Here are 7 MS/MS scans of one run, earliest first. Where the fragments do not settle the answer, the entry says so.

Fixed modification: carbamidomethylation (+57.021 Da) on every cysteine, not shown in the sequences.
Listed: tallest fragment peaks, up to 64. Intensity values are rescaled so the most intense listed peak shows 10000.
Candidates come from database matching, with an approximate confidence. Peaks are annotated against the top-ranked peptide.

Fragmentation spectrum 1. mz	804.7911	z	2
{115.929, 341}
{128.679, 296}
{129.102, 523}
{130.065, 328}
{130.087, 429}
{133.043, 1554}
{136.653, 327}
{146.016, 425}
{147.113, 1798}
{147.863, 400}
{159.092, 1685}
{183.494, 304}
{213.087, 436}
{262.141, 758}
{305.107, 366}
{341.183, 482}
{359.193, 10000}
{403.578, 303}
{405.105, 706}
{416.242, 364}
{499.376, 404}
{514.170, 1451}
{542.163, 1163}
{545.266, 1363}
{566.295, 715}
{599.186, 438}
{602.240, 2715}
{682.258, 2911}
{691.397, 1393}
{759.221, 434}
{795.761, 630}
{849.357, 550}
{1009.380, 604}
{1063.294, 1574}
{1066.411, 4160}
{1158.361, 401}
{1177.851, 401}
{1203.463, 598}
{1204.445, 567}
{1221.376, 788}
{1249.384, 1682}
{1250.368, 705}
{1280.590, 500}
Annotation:
* 129.102 = y1-H2O
* 130.087 = y1-NH3
* 133.043 = imm C(cam)
* 147.113 = y1
* 159.092 = imm W
* 213.087 = PD internal
* 262.141 = y2
* 341.183 = y3-H2O
* 359.193 = y3
* 405.105 = b3
* 514.170 = a4
* 542.163 = b4
* 545.266 = y4
* 599.186 = b5
* 602.240 = y10²⁺
* 682.258 = y11²⁺
* 759.221 = b6
* 795.761 = precursor-NH3²⁺
* 849.357 = y7
* 1009.380 = y8
* 1063.294 = b9
* 1066.411 = y9
* 1203.463 = y10
* 1249.384 = b10
ID: DECHGCSGCWPDK isolated at M+1
Confidence in the match: 99%
Mods: only the fixed ones; Calculated monoisotopic mass: 1606.5599 Da; Protein: Uncharacterized protein (PSYICH_LOCUS13381, A0A9P0GET6)

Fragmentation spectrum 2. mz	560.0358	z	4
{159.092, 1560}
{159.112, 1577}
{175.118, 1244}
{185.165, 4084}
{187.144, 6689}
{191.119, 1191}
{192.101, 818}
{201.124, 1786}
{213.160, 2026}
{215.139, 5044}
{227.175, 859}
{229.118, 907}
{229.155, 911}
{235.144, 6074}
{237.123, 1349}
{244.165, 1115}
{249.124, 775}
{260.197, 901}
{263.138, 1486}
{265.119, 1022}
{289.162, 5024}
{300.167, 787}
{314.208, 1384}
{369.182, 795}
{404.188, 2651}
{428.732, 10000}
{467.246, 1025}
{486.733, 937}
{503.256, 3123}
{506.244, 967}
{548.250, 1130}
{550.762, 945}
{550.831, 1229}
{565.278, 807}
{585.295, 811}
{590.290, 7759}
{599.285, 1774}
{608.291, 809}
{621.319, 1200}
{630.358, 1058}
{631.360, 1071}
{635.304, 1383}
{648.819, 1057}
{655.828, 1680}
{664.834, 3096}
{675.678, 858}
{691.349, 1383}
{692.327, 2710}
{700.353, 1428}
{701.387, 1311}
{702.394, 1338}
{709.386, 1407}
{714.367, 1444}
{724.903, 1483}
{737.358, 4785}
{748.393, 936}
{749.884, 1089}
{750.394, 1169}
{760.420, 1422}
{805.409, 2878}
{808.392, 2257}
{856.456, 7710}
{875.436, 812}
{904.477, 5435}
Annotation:
* 175.118 = y1
* 289.162 = y2
* 369.182 = y6²⁺
* 404.188 = y3
* 503.256 = y4
* 506.244 = b8-H2O²⁺
* 548.250 = b4
* 590.290 = y5
* 621.319 = b10²⁺
* 655.828 = b11-H2O²⁺
* 664.834 = b11²⁺
* 714.367 = b12²⁺
* 737.358 = y6
* 749.884 = b13²⁺
* 808.392 = y7
ID: RFEDHTKDVLSVAFSVDNR isolated at M+2
Confidence in the match: 99%
Mods: none; Calculated monoisotopic mass: 2234.1080 Da; Protein: Small ribosomal subunit protein RACK1 (PSYICH_LOCUS9786, A0A9P0D1D7)

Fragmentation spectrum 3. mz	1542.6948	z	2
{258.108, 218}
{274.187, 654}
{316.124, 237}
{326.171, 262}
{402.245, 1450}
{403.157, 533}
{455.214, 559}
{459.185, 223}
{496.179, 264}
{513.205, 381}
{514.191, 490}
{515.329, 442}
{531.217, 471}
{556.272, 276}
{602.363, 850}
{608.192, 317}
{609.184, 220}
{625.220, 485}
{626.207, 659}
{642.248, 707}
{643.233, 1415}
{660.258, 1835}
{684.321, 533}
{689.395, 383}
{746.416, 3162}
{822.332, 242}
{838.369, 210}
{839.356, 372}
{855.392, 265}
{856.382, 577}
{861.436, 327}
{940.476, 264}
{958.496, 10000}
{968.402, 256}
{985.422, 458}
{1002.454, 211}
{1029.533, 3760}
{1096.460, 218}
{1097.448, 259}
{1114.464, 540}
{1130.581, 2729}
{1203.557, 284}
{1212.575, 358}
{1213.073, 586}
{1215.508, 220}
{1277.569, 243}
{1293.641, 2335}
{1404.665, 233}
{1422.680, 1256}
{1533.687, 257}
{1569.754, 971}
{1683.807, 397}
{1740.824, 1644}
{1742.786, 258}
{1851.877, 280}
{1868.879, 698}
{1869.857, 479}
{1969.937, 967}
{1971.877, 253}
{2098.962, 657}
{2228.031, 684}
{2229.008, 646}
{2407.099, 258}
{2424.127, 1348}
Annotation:
* 258.108 = QE internal
* 274.187 = y2
* 316.124 = b3
* 326.171 = EPV internal
* 402.245 = y3
* 403.157 = b4
* 455.214 = EPVE internal
* 459.185 = NSQE internal
* 513.205 = b5-H2O
* 514.191 = b5-NH3
* 515.329 = y4
* 531.217 = b5
* 602.363 = y5
* 642.248 = b6-H2O
* 643.233 = b6-NH3
* 660.258 = b6
* 684.321 = PVEETQ internal
* 689.395 = y6
* 746.416 = y7
* 838.369 = b8-H2O
* 839.356 = b8-NH3
* 856.382 = b8
* 861.436 = y8
* 940.476 = y9-H2O
* 958.496 = y9
* 968.402 = b9-NH3
* 985.422 = b9
* 1029.533 = y10
* 1096.460 = b10-H2O
* 1097.448 = b10-NH3
* 1114.464 = b10
* 1130.581 = y11
* 1203.557 = y22-H2O²⁺
* 1212.575 = y22²⁺
* 1213.073 = y22²⁺ M+1
* 1215.508 = b11
* 1293.641 = y12
* 1404.665 = y13-H2O
* 1422.680 = y13
* 1533.687 = precursor-NH3²⁺
* 1569.754 = y14
* 1683.807 = y15
* 1740.824 = y16
* 1868.879 = y17
* 1969.937 = y18
* 2098.962 = y19
* 2228.031 = y20
* 2407.099 = y22-NH3
* 2424.127 = y22
ID: NSNSQEPVEETQGNFEYTAPDGSSIQVR isolated at M+1
Confidence in the match: 99%
Mods: none; Calculated monoisotopic mass: 3082.3752 Da; Protein: Uncharacterized protein (PSYICH_LOCUS5428, A0A9P0GC42)

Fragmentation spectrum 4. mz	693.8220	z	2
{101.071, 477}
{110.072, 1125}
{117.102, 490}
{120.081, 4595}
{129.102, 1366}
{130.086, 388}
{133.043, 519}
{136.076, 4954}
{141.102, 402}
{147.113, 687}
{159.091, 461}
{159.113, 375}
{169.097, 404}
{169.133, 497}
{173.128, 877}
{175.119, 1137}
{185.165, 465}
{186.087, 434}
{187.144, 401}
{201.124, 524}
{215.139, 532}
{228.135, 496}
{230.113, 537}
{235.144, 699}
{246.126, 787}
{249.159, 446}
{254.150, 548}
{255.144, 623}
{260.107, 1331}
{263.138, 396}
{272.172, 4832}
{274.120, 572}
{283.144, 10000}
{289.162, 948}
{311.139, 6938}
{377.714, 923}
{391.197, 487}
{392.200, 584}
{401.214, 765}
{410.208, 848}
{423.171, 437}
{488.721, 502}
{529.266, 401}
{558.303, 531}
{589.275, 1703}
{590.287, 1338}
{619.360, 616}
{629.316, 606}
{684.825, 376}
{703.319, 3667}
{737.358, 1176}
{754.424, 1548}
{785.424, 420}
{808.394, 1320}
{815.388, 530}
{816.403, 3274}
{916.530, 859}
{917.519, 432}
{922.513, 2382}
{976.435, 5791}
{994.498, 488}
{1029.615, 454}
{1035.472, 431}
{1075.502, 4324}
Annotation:
* 120.081 = imm F
* 133.043 = imm C(cam)
* 136.076 = imm Y
* 175.119 = y1
* 228.135 = LN internal
* 235.144 = YV-CO internal
* 246.126 = CL-CO internal
* 255.144 = y2-NH3
* 260.107 = VC internal
* 263.138 = YV internal
* 272.172 = y2
* 274.120 = CL internal
* 283.144 = a2
* 311.139 = b2
* 392.200 = b3-H2O
* 401.214 = y3
* 410.208 = b3
* 423.171 = YVC internal
* 488.721 = y8²⁺
* 589.275 = y5
* 703.319 = y6
* 816.403 = y7
* 976.435 = y8
* 1075.502 = y9
ID: FYVCLNGMEPR isolated at M+1
Confidence in the match: 99%
Mods: only the fixed ones; Calculated monoisotopic mass: 1384.6268 Da; Protein: Chitin-binding type-2 domain-containing protein (PSYICH_LOCUS1963, A0A9P0G3C1)

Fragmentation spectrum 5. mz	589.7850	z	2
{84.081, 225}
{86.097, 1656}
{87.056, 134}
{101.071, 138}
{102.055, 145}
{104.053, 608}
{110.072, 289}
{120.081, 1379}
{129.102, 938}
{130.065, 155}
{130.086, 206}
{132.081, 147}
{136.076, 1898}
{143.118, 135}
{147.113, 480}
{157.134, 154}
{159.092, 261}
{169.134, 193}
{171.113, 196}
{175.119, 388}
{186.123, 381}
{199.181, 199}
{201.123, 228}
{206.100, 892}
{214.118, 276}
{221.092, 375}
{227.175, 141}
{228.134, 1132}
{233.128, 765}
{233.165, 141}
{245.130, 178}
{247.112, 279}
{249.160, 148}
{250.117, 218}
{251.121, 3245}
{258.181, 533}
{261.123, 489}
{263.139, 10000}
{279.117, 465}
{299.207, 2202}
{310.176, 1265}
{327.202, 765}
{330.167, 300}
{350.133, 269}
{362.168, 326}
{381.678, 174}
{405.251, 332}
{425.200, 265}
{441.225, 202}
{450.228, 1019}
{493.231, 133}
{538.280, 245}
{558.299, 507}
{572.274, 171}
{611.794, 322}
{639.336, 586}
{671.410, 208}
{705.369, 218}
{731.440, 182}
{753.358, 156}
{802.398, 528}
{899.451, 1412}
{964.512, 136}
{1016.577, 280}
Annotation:
* 84.081 = imm K-NH3
* 86.097 = imm L/I
* 104.053 = imm M
* 120.081 = imm F
* 129.102 = y1-H2O
* 130.086 = y1-NH3
* 136.076 = imm Y
* 147.113 = y1
* 251.121 = a2
* 279.117 = b2
* 310.176 = y2
* 330.167 = TLD internal
* 362.168 = PYT internal
* 425.200 = y3
* 441.225 = y7-H2O²⁺
* 450.228 = y7²⁺
* 493.231 = YTLD internal
* 538.280 = y4
* 639.336 = y5
* 753.358 = b6
* 802.398 = y6
* 899.451 = y7
ID: MFPYTLDYK isolated at M+1
Confidence in the match: 99%
Mods: none; Calculated monoisotopic mass: 1176.5525 Da; Protein: NodB homology domain-containing protein (PSYICH_LOCUS761, A0A9P0G6C4)

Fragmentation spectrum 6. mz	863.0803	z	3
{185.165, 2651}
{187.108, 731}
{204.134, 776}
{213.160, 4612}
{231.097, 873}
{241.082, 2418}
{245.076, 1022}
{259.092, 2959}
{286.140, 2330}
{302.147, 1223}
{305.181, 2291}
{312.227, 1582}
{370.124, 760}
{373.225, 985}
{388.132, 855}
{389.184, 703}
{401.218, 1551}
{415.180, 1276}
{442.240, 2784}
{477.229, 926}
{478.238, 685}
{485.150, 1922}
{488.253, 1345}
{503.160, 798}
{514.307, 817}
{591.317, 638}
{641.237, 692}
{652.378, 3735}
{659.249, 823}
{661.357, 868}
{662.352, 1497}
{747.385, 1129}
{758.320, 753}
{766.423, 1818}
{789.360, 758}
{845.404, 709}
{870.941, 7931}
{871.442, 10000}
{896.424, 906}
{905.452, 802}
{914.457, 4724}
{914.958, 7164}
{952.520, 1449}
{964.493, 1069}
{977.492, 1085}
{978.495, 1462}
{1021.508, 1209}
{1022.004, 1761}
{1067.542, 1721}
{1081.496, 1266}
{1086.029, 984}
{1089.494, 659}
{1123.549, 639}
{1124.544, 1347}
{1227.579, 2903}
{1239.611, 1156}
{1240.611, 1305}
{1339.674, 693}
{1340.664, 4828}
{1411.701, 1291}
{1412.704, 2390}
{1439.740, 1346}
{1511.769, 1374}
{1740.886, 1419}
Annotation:
* 185.165 = VL-CO internal
* 187.108 = y2-NH3
* 204.134 = y2
* 213.160 = VL internal
* 231.097 = EE-CO internal
* 241.082 = EE-H2O internal
* 245.076 = ED internal
* 259.092 = EE internal
* 286.140 = b3
* 302.147 = PGF internal
* 305.181 = y3
* 370.124 = EEE-H2O internal
* 388.132 = EEE internal
* 389.184 = SPGF internal
* 401.218 = PGFV internal
* 415.180 = b4
* 442.240 = y4
* 503.160 = EEED internal
* 514.307 = PGFVL internal
* 641.237 = b6-H2O
* 652.378 = y6
* 659.249 = b6
* 758.320 = b7
* 766.423 = y7
* 870.941 = y16²⁺
* 871.442 = y16²⁺ M+1
* 905.452 = y17-H2O²⁺
* 914.457 = y17²⁺
* 914.958 = y17²⁺ M+1
* 952.520 = y9
* 1021.508 = y19²⁺
* 1022.004 = y19²⁺ M+1
* 1067.542 = y10
* 1086.029 = y20²⁺
* 1227.579 = y11
* 1340.664 = y12
* 1439.740 = y13
* 1740.886 = y16
ID: GVEEEDVSPGFVLCDSVNPIHTGK isolated at M+2
Confidence in the match: 99%
Mods: only the fixed ones; Calculated monoisotopic mass: 2584.2115 Da; Protein: Tr-type G domain-containing protein (PSYICH_LOCUS9726, A0A9P0D2Z0)

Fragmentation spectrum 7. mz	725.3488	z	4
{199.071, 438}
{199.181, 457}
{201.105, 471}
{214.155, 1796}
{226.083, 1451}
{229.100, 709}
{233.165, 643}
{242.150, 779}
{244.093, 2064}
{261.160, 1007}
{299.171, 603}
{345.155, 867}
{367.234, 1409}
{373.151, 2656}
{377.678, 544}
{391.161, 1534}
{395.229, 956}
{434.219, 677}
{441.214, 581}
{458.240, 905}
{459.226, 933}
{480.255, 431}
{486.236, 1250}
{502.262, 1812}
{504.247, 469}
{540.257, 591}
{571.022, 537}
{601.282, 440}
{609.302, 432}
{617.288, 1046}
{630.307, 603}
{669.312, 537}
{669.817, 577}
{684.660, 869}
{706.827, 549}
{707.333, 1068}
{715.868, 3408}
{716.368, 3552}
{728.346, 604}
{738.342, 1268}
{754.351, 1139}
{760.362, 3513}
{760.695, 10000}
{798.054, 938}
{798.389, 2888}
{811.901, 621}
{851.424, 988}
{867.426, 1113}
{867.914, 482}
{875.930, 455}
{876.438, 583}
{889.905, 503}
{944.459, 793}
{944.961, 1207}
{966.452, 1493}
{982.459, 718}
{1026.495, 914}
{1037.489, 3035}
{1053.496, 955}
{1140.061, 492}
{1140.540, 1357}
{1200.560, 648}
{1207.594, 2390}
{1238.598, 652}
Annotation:
* 201.105 = PM-CO internal
* 226.083 = b2-H2O
* 229.100 = PM internal
* 233.165 = FL-CO internal
* 244.093 = b2
* 261.160 = FL internal
* 373.151 = b3-H2O
* 377.678 = y6²⁺
* 391.161 = b3
* 434.219 = y7²⁺
* 486.236 = b4-H2O
* 502.262 = y4
* 504.247 = b4
* 617.288 = y5
* 630.307 = y16³⁺
* 669.312 = y11²⁺
* 669.817 = y11²⁺ M+1
* 684.660 = y17³⁺
* 728.346 = y18³⁺
* 754.351 = y6
* 760.695 = b19³⁺
* 798.389 = y20³⁺
* 811.901 = y14²⁺
* 867.426 = y7
* 867.914 = y15-NH3²⁺
* 876.438 = y15²⁺
* 944.961 = y16²⁺
* 982.459 = y8
* 1026.495 = y17²⁺
* 1053.496 = y9
* 1140.540 = b19²⁺
* 1200.560 = y10
ID: ENFLLPMYHQ[+0.9840]VSVHFADLHDTPER isolated at M+2
Confidence in the match: 60%
Not ruled out: ENFLLPMYHQVSVHFADLHDTPER isolated at M+3 (30%)
The extra dalton could be deamidation or an isotope peak.
Protein: Acetyl-CoA carboxylase (PSYICH_LOCUS350, A0A9P0CJ11)

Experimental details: The sample derives from Psylliodes chrysocephalus. Sample conditions: material: whole body, adult females (pool of 4). Digestion enzyme: trypsin. The spectra come from Q Exactive, and fragmentation was by HCD.